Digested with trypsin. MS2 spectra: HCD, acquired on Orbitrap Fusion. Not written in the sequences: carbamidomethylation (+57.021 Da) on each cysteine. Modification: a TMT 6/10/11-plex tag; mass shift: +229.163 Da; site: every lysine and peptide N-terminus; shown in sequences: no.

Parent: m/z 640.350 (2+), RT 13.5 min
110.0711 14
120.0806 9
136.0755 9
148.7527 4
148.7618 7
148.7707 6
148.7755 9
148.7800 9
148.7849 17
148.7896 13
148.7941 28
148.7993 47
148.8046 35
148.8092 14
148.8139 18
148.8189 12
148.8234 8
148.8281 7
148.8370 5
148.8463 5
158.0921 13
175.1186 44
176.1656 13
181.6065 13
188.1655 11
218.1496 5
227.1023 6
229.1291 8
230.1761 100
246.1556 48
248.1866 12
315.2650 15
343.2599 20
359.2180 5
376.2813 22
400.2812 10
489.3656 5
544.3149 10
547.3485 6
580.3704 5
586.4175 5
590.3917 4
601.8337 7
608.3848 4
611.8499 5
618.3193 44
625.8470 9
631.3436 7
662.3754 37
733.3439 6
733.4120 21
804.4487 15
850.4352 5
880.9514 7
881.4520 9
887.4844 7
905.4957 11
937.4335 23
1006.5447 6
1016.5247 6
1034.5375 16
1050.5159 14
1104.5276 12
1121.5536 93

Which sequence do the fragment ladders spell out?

Neutral precursor mass: 1278.685 Da, from m/z 640.350 at charge 2+.

y-ion ladder, read starting at the C-terminus, from H2O plus a proton (19.018):
y1 175.1186: +156.1008 = R
y2 246.1556: +71.0370 = A
y? 618.3193: +372.1637 = maybe W + W
y? 733.3439: +115.0246 = D
y? 937.4335: +204.0896 = a mass that would fit F + G
The last y ion falls 342.26 short of MH+, which corresponds to L/I with the terminal +229.16

Start at 1.007 (a proton) and follow the b series from the N-terminus:
b1 343.2599: +342.2526 = L/I with the terminal +229.16
b2 400.2812: +57.0213 = G
b3 547.3485: +147.0673 = F
b4 662.3754: +115.0269 = D
b5 733.4120: +71.0366 = A
b6 804.4487: +71.0367 = A
b7 905.4957: +101.0470 = T
b8 1034.5375: +129.0418 = E
End of the b ladder to MH+ - H2O: 227.14 = a mass that would fit A + R, or L/I + N, or Q + V

Peptide match LGFDAATEAR; calc. mass 1278.677 Da. The ladders do not distinguish L from I.

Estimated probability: 0.99
Ion assignments:
mz,ion
175.12,y1 +R
246.16,y2 +A
618.32,y6
733.34,y7 +D
937.43,y9 +GF
343.26,b1 +L
400.28,b2 +G
547.35,b3 +F
662.38,b4 +D
733.41,b5 +A
804.45,b6 +A
905.50,b7 +T
1034.54,b8 +E
158.09,y1-NH3
229.13,y2-NH3
887.48,b7-H2O
1016.52,b8-H2O
315.27,a1
1006.54,a8
631.34,prec-H2O^2
120.08,F immonium